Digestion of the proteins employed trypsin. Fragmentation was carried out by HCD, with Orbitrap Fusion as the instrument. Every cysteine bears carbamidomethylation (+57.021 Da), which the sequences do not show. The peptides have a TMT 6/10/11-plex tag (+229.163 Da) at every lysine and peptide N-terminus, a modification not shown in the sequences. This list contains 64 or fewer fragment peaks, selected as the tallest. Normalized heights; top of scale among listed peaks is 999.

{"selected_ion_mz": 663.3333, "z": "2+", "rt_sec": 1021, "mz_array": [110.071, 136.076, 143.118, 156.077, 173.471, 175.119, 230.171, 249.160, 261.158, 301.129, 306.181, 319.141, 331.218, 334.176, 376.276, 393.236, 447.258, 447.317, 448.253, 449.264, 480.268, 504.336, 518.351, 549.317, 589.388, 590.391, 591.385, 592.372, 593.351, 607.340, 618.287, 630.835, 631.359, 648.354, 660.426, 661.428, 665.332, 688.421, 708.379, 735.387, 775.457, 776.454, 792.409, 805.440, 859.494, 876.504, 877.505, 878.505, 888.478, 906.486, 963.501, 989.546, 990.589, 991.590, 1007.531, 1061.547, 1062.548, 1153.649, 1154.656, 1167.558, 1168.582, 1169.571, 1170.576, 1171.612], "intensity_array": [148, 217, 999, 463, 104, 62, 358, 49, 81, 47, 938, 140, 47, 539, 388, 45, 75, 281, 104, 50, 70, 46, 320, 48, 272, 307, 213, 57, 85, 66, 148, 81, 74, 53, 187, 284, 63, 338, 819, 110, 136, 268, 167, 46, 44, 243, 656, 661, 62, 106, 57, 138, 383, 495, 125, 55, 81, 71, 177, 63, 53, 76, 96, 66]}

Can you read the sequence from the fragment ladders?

The uncharged mass of the precursor at m/z 663.3333 (2+) is 1324.652 Da.

y ladder as read from the C-terminus, with water plus a proton (19.018) as the base:
y1 156.077: +137.059 = H
y2 319.141: +163.064 = Y
y 618.287: +299.146 = a mass that would fit L/I + W
Gap between the last y ion and the whole peptide (MH+): 707.37 = unidentified residues

Here is the b series, read from the N-terminus and starting from a proton (1.007):
b1 393.236: +392.229 = Y with the terminal +229.16
b2 480.268: +87.032 = S
b3 593.351: +113.083 = L/I
b4 708.379: +115.028 = D
b5 805.440: +97.061 = P
b6 906.486: +101.046 = T
b7 1007.531: +101.045 = T
b8 1170.576: +163.045 = Y
MH+ minus water minus the last b ion: 137.07 = H

YSIDPTTYH matches; calculated mass 1324.650 Da. Caveat: nothing in these steps tells L from I.

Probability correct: 99%
Marked peaks: Imm-H at 110.07 | Imm-Y at 136.08 | y1 at 156.08 | cleaved tag at 230.17 | y2-18 at 301.13 | y2 at 319.14 | b1 at 393.24 | b2 at 480.27 | b3 at 593.35 | y5 at 618.29 | b4 at 708.38 | b5 at 805.44 | b6-18 at 888.48 | b6 at 906.49 | b7 at 1007.53 | b8 at 1170.58